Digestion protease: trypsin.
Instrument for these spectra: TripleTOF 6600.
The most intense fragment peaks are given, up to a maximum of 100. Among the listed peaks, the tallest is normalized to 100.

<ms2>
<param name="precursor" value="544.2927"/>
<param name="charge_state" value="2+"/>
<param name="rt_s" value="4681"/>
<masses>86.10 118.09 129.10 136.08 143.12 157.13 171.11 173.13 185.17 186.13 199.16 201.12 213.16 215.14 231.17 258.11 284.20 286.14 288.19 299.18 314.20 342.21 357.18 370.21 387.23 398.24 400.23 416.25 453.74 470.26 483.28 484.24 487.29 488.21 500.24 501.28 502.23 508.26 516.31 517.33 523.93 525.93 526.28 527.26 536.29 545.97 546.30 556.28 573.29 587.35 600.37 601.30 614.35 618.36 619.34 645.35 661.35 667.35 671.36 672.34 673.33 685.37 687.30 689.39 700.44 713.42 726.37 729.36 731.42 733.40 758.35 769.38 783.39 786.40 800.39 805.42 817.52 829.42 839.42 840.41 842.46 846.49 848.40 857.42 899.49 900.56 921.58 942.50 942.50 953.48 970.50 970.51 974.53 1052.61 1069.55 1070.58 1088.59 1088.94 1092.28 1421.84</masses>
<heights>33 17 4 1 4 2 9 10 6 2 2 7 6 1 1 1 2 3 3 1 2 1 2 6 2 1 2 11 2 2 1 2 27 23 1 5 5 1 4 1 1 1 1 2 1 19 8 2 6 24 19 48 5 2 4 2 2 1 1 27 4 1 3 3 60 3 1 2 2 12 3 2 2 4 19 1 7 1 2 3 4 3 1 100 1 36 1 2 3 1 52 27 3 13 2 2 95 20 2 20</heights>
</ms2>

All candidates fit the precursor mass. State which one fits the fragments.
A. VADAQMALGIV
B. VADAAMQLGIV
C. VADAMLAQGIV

C - VADAMLAQGIV. Match counts for b and y ions: 11 for A, 11 for B and 16 for C.

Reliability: 0.99
Ion assignments: y1+ at 118.09, y2+ at 231.17, y3+ at 288.19, y4+ at 416.25, y5+ at 487.29, y6+ at 600.37, y7+ at 731.42, b2+ at 171.11, b3+ at 286.14, b4+ at 357.18, b5+ at 488.21, b6+ at 601.30, b7+ at 672.34, b8+ at 800.39, b9+ at 857.42, b10+ at 970.50, y2-H2O+ at 213.16, y4-H2O+ at 398.24, y5-NH3+ at 470.26, b9-H2O+ at 839.42, b10-NH3+ at 953.48, a2+ at 143.12, a9+ at 829.42, a10+ at 942.50, int(ADA) at 258.11, int(LAQG) at 370.21, imm L/I at 86.10